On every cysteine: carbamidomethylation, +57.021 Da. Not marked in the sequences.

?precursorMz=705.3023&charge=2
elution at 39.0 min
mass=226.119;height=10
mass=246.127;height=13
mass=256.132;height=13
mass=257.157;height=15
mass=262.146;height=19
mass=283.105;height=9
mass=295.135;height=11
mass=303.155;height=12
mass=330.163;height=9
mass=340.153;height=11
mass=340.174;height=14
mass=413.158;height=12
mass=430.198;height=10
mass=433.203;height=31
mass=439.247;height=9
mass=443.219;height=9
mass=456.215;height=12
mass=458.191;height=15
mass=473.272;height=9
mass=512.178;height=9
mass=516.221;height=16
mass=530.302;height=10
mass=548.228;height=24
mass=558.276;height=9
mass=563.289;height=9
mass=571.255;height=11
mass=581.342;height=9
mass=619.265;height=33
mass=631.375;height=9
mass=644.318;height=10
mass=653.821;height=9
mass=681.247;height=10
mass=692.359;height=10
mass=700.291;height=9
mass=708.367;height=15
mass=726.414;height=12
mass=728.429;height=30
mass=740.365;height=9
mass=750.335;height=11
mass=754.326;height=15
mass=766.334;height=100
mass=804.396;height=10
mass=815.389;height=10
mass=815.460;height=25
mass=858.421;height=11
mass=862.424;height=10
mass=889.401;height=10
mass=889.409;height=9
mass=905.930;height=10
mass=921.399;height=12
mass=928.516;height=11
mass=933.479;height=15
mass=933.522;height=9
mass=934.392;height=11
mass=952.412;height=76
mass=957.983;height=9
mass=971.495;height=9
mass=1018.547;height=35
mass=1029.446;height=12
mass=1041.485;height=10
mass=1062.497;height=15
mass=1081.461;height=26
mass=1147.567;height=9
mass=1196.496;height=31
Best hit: VNDEWFADEER
Certainty: firm
Mass error: +0.4 ppm
Share of listed intensity explained: 34%
Backbone bonds with an ion: 7 of 10
Fragment matches:
y6 766.334
y7 952.412
y5 619.265
y3 433.203
y9 1196.496
y8 1081.461
y4 548.228
b4 458.191
y7-H2O 934.392

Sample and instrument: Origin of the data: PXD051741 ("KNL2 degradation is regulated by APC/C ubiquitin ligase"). Source species: Arabidopsis thaliana. Experimental condition: extract: IgG bead affinity purification, in-gel tryptic digest. Proteins were subjected to digestion with trypsin. Measured on maXis.